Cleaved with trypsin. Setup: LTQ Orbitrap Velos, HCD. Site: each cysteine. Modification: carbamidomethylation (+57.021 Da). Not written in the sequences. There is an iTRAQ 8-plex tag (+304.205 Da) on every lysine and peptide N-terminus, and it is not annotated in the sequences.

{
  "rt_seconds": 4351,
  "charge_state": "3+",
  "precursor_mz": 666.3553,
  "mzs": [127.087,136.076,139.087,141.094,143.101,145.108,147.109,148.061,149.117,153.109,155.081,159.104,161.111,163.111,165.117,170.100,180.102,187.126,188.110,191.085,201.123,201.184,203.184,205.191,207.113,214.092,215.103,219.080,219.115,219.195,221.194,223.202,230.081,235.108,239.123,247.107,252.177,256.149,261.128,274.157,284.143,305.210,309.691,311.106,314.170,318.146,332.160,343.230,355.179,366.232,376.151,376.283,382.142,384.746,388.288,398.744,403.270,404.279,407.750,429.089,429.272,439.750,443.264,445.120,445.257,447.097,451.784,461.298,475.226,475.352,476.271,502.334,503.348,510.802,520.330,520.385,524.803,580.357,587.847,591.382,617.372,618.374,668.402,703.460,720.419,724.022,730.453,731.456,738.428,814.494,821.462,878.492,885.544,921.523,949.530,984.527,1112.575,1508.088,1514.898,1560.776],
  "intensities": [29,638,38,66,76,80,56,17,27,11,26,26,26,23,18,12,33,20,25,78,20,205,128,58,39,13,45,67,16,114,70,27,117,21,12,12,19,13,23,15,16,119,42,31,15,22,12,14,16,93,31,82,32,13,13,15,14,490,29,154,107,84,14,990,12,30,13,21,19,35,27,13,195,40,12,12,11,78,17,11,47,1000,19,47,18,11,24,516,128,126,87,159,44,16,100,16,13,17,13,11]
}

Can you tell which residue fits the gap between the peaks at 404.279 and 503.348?
Observed difference: 99.069. Matching residue: valine (V). Residue mass: 99.068.

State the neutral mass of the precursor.
From (m/z − 1.00728) × 3 we get 1996.044 Da.

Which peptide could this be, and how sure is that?
VVDLM[+15.9949]AYM[+15.9949]ASKE
Match confidence: high
Close rivals: none

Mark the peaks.
136.08,Imm-Y
148.06,y1
191.09,internal M[+15.9949]A-CO
207.11,internal AY-CO
215.10,internal VD
219.08,internal M[+15.9949]A
235.11,internal AY
261.13,internal LM[+15.9949]
305.21,whole tag
311.11,internal YM[+15.9949]
332.16,internal LM[+15.9949]A
376.15,internal DLM[+15.9949]
376.28,a1
382.14,internal M[+15.9949]AY
404.28,b1
475.23,internal VDLM[+15.9949]
475.35,a2
502.33,internal SK-H2O
503.35,b2
520.33,internal SK
580.36,y2
591.38,internal ASK
618.37,b3
703.46,a4
720.42,y4-H2O
731.46,b4
738.43,y4
814.49,b5-CH4SO
821.46,y5-CH4SO
878.49,b5
921.52,a6
949.53,b6
984.53,y6-CH4SO

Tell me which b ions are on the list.
b1, b2, b3, b4, b5 and b6.